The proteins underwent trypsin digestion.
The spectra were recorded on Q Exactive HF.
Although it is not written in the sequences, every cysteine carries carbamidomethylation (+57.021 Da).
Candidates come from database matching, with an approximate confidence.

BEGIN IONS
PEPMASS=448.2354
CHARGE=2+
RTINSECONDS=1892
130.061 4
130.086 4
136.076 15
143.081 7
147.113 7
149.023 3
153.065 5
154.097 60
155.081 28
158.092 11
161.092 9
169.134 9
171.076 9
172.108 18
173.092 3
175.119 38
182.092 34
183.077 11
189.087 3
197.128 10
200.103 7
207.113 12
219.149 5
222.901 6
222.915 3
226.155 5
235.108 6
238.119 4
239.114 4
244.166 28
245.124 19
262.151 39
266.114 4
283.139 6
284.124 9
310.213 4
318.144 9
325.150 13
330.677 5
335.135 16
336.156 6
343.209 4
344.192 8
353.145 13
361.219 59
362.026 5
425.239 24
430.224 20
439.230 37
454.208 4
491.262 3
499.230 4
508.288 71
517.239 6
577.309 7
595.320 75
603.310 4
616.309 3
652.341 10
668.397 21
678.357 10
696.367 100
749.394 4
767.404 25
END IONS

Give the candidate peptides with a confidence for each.
1. QATSFVSR: secure, 99%

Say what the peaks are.
696.37 [y6]; 595.32 [y5]; 508.29 [y4]; 361.22 [y3]; 262.15 [y2]; 175.12 [y1]; 439.23 [precursor-H2O^2]; 182.09 [b2-H2O]; 155.08 [internal-AT-H2O]; 767.40 [y7]; 245.12 [y2-NH3]; 172.11 [a2]; 207.11 [internal-SF-CO]; 183.08 [b2-NH3]; 158.09 [y1-NH3]; 678.36 [y6-H2O]; 284.12 [b3-NH3]; 161.09 [internal-TS-CO]; 318.14 [internal-TSF-H2O]; 171.08 [internal-TS-H2O]; 344.19 [y3-NH3]; 200.10 [b2]; 577.31 [y5-H2O]; 336.16 [internal-TSF]; 235.11 [internal-SF]; 517.24 [b5-H2O]; 283.14 [b3-H2O]; 343.21 [y3-H2O]; 749.39 [y7-H2O]; 616.31 [b6-H2O]; 189.09 [internal-TS]; 173.09 [internal-AT]; 491.26 [y4-NH3]

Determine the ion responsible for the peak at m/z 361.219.
The annotation at m/z 361.219 is y3, which stands for the last 3 residues (VSR), charge 1+.

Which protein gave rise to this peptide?
Uncharacterized protein (KK1_010391, A0A151TVR1), residues 803 to 810 (shared; other genes: 1).

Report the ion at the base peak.
m/z 696.367 = y6; the last 6 residues (TSFVSR), charge 1+.

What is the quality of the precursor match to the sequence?
The computed m/z is 448.2352; the error is therefore +0.4 ppm.